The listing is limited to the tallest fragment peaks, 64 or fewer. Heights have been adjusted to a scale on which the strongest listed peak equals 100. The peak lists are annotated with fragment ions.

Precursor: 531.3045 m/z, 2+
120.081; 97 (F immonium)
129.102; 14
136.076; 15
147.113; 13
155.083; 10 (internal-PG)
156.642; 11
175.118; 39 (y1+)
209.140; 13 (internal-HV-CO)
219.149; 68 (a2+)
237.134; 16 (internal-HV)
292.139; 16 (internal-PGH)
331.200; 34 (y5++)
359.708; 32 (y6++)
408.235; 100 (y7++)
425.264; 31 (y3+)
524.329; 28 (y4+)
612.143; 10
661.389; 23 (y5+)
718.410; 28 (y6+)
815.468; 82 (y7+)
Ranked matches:
  FVPGHVHLR, probability 99%
Calculated monoisotopic mass: 1060.5930 Da; Explained intensity: 91%; Backbone bonds with an ion: 6 of 8; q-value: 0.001; Species: Cupriavidus metallidurans; Termini: one end was not made by the enzyme; Residues the ladder does not order: F1-V2, H7-L8

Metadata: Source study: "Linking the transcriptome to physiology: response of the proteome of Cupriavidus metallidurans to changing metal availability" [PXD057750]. The analysed material came from Cupriavidus metallidurans CH34. Conditions of this sample: medium: Tris-buffered mineral salt medium with sodium gluconate. The proteins were cleaved with trypsin. Instrument: Orbitrap Exploris 480 (fragmentation by HCD).